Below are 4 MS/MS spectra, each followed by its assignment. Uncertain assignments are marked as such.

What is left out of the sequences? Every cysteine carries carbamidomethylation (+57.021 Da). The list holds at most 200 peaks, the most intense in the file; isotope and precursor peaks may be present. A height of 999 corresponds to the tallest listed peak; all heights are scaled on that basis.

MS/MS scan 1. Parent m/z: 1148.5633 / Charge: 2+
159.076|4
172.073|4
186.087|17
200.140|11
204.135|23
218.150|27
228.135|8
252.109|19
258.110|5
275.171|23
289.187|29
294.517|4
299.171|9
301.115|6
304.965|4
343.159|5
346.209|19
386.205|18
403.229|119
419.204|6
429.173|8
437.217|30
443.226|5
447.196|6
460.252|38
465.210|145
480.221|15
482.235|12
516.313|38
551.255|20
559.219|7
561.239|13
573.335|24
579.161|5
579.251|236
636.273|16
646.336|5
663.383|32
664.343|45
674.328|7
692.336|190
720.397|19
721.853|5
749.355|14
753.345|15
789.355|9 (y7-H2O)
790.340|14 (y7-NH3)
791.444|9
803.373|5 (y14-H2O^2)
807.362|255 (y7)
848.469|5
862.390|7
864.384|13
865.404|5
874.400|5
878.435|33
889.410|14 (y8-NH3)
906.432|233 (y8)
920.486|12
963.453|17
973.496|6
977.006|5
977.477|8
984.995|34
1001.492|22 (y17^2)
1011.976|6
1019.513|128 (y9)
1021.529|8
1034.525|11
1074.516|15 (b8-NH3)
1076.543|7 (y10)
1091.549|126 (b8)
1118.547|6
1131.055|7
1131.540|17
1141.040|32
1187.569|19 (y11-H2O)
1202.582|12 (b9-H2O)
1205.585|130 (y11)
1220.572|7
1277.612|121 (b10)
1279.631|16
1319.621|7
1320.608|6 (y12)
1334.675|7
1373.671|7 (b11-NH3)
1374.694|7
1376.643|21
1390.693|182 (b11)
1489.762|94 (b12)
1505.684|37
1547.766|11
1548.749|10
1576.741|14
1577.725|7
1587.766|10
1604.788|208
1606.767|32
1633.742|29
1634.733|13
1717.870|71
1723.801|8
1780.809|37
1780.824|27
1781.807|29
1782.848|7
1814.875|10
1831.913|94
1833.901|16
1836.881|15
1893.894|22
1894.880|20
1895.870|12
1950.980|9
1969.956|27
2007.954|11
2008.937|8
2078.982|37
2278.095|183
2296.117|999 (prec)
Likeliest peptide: FFHKLM[+15.9949]RDEGLVGSDEPFR (very likely)
Explained intensity: 48% | Backbone bonds with an ion: 7 of 18 | Taxon: Pseudomonas aeruginosa

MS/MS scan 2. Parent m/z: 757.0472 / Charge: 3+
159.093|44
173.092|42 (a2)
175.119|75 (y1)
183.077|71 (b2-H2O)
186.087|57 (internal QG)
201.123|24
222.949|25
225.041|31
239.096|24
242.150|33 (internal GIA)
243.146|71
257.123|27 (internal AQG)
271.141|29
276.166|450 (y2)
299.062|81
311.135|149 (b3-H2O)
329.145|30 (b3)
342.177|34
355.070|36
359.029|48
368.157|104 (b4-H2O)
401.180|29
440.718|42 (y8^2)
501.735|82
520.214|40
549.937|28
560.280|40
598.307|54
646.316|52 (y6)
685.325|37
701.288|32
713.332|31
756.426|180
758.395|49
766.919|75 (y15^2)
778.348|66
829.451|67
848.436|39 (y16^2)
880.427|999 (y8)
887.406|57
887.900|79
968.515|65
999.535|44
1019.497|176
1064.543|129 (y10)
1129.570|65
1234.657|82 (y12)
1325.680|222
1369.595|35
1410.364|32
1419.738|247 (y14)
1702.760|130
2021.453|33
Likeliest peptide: EAQGSTYLGQGIAIPHGTPDTR (very likely)
Explained intensity: 56% | Backbone bonds with an ion: 10 of 21

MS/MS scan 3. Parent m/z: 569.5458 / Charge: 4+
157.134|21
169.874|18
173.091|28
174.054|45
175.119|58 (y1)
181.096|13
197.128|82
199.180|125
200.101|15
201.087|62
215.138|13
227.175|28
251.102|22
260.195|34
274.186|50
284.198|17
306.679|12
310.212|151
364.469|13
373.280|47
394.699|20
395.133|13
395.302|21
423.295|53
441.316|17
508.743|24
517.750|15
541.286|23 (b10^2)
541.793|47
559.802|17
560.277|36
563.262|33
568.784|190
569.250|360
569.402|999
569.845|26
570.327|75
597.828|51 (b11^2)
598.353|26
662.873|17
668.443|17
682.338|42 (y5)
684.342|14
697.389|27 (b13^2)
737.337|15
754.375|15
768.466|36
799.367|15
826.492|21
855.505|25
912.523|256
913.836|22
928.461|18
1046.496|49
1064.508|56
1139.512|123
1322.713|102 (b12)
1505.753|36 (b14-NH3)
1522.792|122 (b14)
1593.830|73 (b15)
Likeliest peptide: RLPLGGSRDEIQAEAIACYR (very likely)
Explained intensity: 13% | Backbone bonds with an ion: 7 of 19 | Taxon: Pseudomonas aeruginosa

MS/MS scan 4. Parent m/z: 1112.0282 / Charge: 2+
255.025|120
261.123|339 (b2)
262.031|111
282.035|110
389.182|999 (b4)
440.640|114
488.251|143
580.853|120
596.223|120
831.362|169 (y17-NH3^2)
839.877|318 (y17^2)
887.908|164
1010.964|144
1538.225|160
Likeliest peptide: M[+15.9949]LAGRDGLSLDGGELFNGDGGR (toss-up)

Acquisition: Organism(s): Pseudomonas aeruginosa BWHPSA046. Target proteins of the cyclophostin/cyclipostin analog inhibitor probe CyC32yne were captured from a total lysate of Pseudomonas aeruginosa PAO1 by click-chemistry activity-based protein profiling. Probe-treated lysate was compared with a DMSO control lysate by label-free proteomics. Lysate (1 mg/mL) incubated with CyC32yne 200 µM or DMSO overnight; click reaction with desthiobiotin-PEG3-azide; acetone precipitation; streptavidin enrichment; in-gel trypsin digestion; nanoLC-MS/MS on Q Exactive Plus (HCD). Proteolysis was carried out with trypsin. Which instrument? Q Exactive Plus. These are deconvoluted peaks, so an ion of higher charge, the precursor included, can appear at its 1+ m/z.